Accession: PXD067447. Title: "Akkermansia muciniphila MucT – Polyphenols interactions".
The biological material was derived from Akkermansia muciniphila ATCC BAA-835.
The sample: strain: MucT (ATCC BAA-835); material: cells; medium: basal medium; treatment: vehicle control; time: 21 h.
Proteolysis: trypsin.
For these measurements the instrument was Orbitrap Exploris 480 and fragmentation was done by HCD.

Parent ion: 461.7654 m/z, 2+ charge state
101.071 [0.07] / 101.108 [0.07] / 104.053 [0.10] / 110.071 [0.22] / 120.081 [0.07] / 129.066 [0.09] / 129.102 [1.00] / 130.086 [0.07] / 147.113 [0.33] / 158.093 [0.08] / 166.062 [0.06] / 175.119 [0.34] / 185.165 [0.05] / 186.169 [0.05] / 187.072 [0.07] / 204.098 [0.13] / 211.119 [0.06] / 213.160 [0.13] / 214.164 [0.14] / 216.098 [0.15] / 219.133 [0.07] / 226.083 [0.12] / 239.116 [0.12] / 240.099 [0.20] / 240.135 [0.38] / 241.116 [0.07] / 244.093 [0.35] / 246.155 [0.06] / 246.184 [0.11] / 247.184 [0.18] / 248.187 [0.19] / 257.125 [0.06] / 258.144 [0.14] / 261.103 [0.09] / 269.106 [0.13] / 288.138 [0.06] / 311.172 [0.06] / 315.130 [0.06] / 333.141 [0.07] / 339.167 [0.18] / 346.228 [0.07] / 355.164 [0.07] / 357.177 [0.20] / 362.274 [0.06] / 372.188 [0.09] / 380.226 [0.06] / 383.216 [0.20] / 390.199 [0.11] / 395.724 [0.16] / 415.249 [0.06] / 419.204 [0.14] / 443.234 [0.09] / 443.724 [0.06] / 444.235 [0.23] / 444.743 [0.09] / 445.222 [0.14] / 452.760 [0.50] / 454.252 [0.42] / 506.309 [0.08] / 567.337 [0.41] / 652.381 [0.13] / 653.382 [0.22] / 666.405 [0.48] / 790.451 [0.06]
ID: QQVLAHAR
Confidence: 99%
Calculated monoisotopic mass: 921.5144 Da; Precursor error: +1.9 ppm; Bonds covered: 6 of 7; Observed mass: 921.516 Da; Order taken from the database: none
Fragment matches: 101.071 [a1] | 110.071 [imm. H] | 158.093 [y1-NH3] | 175.119 [y1] | 239.116 [b2-H2O] | 240.099 [b2-NH3] | 246.155 [y2] | 257.125 [b2] | 339.167 [b3-NH3] | 383.216 [y3] | 452.760 [parent-H2O²⁺] | 454.252 [y4] | 567.337 [y5] | 666.405 [y6]